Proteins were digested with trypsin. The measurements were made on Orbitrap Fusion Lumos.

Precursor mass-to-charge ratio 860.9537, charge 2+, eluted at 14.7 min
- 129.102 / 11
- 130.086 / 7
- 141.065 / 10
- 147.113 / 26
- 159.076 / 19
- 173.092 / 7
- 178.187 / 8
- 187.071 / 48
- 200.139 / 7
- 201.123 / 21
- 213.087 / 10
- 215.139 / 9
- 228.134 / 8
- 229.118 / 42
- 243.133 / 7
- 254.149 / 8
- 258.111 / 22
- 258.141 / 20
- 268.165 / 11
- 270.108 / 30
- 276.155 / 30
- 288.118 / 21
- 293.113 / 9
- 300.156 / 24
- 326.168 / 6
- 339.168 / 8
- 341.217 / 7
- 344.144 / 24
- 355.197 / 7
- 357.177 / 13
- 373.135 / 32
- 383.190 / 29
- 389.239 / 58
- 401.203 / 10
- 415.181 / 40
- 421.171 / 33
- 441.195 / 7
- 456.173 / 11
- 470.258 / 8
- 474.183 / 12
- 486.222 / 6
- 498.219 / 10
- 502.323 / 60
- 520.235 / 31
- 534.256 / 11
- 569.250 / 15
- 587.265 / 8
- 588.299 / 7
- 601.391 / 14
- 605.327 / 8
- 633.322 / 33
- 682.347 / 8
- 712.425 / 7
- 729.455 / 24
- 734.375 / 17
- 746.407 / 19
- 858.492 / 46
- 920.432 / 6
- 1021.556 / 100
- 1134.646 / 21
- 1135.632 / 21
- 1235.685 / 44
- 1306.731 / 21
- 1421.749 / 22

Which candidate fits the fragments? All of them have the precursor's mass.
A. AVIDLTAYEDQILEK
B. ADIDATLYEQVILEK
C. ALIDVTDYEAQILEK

Result: B, ADIDATLYEQVILEK. Match counts for b and y ions: 4 for A, 17 for B and 4 for C.

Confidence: confident
Labelled peaks:
y1 147.113
y2 276.155
y3 389.239
y4 502.323
y5 601.391
y6 729.455
y7 858.492
y8 1021.556
y9 1134.646
y10 1235.685
y11 1306.731
y12 1421.749
b2 187.071
b3 300.156
b4 415.181
b5 486.222
b6 587.265
y1-H2O 129.102
y1-NH3 130.086
y2-H2O 258.141
y6-NH3 712.425
b6-H2O 569.250
a2 159.076
int(AT) 173.092
int(QV-CO) 200.139
int(DI-CO) 201.123
int(TL) 215.139
int(QV) 228.134
int(DI) 229.118
int(LE) 243.133
int(DAT-H2O) 270.108
int(DAT) 288.118
int(YE) 293.113
int(EQV-H2O) 339.168
int(QVI) 341.217
int(DID) 344.144
int(EQV) 357.177
int(IDAT) 401.203
int(YEQ) 421.171
int(EQVI) 470.258
int(LYEQ) 534.256